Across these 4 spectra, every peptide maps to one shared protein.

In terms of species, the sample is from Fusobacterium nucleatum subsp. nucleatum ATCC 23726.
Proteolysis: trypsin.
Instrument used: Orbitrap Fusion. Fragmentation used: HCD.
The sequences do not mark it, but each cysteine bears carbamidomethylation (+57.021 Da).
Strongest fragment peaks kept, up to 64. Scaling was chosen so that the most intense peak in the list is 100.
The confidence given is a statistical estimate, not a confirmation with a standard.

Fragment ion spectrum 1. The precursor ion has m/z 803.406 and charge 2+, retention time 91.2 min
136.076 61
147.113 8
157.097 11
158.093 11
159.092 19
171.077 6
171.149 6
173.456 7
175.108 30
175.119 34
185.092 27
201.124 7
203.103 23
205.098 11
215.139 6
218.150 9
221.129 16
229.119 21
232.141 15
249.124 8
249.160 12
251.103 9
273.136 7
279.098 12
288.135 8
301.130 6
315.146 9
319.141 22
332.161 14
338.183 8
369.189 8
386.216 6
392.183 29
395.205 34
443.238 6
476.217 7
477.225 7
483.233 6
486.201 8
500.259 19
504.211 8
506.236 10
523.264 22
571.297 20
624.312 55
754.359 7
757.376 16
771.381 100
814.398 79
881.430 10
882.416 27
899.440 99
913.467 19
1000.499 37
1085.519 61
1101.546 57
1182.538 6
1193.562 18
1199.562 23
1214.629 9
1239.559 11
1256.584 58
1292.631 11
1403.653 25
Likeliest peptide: IDYITSVGWAGGPGGR
Confidence: 99%
Fragment ions: y1+ (175.119), y2+ (232.141), y4+ (386.216), y5+ (443.238), y6+ (500.259), y7+ (571.297), y8+ (757.376), y9+ (814.398), y10+ (913.467), y11+ (1000.499), y12+ (1101.546), y13+ (1214.629), b2+ (229.119), b3+ (392.183), y1-NH3+ (158.093), y4-NH3+ (369.189), y6-NH3+ (483.233), a2+ (201.124), internal GWA (315.146), imm. Y (136.076), imm. W (159.092)

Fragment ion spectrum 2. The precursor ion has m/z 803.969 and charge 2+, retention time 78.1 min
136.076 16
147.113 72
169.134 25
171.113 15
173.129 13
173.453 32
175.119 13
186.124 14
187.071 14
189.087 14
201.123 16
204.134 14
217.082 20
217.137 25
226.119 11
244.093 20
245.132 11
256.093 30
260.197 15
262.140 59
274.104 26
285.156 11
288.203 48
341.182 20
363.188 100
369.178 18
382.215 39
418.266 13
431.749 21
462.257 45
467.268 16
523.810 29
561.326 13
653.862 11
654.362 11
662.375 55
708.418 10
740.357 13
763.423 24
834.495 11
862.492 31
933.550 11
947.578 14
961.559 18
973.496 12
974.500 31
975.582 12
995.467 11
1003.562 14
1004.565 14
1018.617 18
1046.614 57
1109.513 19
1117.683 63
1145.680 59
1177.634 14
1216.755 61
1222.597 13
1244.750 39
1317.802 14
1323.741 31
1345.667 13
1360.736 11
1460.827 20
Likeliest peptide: LGLPGNRGPLAVVTDK
Confidence: 99%
Fragment ions: y1+ (147.113), y2+ (262.140), y3+ (363.188), y4+ (462.257), y5+ (561.326), y13+ (1323.741), y13++ (662.375), b2+ (171.113), b7+ (708.418), b9+ (862.492), b9++ (431.749), b10+ (975.582), b11+ (1046.614), b11++ (523.810), b12+ (1145.680), b13+ (1244.750), b15+ (1460.827), y13-NH3++ (653.862), a9+ (834.495), a10+ (947.578), a11+ (1018.617), a12+ (1117.683), a13+ (1216.755), internal VT-CO (173.129), internal TD-CO (189.087), internal VT (201.123), internal TD (217.082), y13-NH3++ iso1 (654.362)
Likely interfering peptide: ADSIINSNMNMTLGK, charge 2, m/z 804.89; its peaks: b2+ (187.071), y2+ (204.134), b3+ (274.104), y4+ (418.266), y9+ (995.467), y10+ (1109.513), y11+ (1222.597)

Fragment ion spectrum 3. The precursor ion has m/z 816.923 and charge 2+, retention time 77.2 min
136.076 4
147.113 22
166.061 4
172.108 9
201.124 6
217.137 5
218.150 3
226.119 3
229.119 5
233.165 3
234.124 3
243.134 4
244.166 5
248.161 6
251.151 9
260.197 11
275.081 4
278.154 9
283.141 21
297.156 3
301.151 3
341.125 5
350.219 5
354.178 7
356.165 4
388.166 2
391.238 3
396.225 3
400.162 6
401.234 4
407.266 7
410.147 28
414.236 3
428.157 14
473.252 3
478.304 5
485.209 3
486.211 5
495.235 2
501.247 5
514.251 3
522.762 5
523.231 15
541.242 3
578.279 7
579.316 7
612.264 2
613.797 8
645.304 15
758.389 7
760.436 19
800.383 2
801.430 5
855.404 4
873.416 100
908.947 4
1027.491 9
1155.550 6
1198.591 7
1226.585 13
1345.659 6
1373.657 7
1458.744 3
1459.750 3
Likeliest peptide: MIREDIDPGQAFIK
Confidence: 99%
Fragment ions: y1+ (147.113), y2+ (260.197), y3+ (407.266), y4+ (478.304), y7+ (760.436), b3+ (401.234), b5+ (645.304), b6+ (758.389), b7+ (873.416), b9+ (1027.491), b9++ (514.251), b10+ (1155.550), b10++ (578.279), b11+ (1226.585), b11++ (613.797), b12+ (1373.657), b7-H2O+ (855.404), a2+ (217.137), a11+ (1198.591), a12+ (1345.659), internal DI-CO (201.124), internal DI (229.119), internal PGQ (283.141), internal PGQA (354.178), internal PGQAF (501.247)

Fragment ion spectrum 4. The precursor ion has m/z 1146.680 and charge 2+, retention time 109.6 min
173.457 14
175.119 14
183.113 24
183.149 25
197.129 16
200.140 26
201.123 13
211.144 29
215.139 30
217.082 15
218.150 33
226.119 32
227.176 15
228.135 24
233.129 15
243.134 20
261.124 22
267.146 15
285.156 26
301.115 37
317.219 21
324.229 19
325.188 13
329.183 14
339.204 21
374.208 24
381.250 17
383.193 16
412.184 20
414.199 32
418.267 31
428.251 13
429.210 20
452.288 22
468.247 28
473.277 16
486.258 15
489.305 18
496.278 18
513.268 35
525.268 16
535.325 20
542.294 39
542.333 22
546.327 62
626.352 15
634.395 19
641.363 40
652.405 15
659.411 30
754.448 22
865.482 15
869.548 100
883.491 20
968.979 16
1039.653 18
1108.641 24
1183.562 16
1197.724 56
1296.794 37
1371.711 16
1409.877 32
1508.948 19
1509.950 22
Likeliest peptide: EIKDGQIVIVGTGLPLIGATVAK
Confidence: 99%
Fragment ions: y2+ (218.150), y3+ (317.219), y4+ (418.267), y5+ (489.305), y6+ (546.327), y7+ (659.411), y9+ (869.548), y11+ (1039.653), y13+ (1197.724), y14+ (1296.794), y15+ (1409.877), y16+ (1508.948), b2+ (243.134), b4+ (486.258), b8+ (883.491), y2-H2O+ (200.140), y2-NH3+ (201.123), b4-H2O+ (468.247), b5-H2O+ (525.268), b8-H2O+ (865.482), a2+ (215.139), internal DGQ (301.115), internal LPL (324.229), internal GTGL (329.183), internal GLPL (381.250), internal DGQI (414.199), internal KDGQ (429.210), internal PLIGA (452.288), y16+ iso1 (1509.950)

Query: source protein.
Glutaconate CoA-transferase subunit B (gctB, D5RC24).

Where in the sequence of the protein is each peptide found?
EIKDGQIVIVGTGLPLIGATVAK (21-43), IDYITSVGWAGGPGGR (164-179), LGLPGNRGPLAVVTDK (182-197), MIREDIDPGQAFIK (249-262).

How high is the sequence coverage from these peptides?
The peptides include 69 of the 267 residues of the protein (26%).